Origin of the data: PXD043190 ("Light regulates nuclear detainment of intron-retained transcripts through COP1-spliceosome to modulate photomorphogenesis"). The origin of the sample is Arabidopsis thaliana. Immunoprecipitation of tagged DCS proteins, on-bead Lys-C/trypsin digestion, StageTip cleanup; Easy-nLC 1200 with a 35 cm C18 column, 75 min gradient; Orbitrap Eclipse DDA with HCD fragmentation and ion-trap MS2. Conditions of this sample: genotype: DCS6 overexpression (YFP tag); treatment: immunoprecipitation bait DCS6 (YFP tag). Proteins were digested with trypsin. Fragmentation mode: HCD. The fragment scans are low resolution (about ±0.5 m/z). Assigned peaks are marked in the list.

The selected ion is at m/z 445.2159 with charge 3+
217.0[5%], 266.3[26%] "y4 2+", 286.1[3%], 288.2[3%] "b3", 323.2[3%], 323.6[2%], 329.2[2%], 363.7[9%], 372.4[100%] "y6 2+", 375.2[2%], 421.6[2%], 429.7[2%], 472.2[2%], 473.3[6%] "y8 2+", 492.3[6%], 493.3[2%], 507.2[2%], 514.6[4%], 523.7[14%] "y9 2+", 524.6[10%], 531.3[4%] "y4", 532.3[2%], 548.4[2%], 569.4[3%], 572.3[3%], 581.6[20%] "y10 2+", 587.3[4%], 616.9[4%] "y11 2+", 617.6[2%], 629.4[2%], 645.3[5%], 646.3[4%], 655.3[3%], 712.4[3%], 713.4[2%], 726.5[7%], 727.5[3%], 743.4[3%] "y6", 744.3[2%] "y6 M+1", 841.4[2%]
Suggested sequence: TADTSDPDSLRR [99%]
Modifications: none
Molecular formula: C52H88N18O23
Precursor error: -0.8 ppm
Bond coverage: 6 of 11
Measured neutral mass: 1332.626 Da